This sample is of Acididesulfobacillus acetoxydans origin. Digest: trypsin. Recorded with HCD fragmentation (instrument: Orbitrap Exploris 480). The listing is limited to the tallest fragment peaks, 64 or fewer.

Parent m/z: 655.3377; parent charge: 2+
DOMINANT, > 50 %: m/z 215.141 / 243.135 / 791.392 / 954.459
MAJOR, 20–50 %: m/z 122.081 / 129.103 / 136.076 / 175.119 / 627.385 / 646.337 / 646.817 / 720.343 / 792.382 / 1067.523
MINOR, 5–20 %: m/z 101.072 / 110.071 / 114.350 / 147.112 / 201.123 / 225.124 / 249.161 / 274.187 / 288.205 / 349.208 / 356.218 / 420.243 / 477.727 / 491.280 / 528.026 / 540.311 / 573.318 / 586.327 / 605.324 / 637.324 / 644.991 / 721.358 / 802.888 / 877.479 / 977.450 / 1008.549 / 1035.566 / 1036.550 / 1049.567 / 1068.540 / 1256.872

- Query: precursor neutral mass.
  Computed: 1308.661 Da. Method: (m/z − 1.00728) × 2.

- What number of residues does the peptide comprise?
  12 residues in total.

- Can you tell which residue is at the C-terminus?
  Lysine, K.

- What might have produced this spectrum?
  ELIYADNAATTK (very high, 99%)

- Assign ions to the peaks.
  y9 954.46
y8 791.39
b2 243.14
a2 215.14
p-H2O^2+ 646.34
y1-H2O 129.10
imm(Y) 136.08
y10 1067.52
p-NH3^2+ 646.82
y7 720.34
y3 349.21
y1 147.11
b3 356.22
y6 605.32
y4 420.24
b2-H2O 225.12
y5 491.28
y9^2+ 477.73

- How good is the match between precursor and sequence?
  Calculation gives m/z 655.3353, hence an error of +3.6 ppm.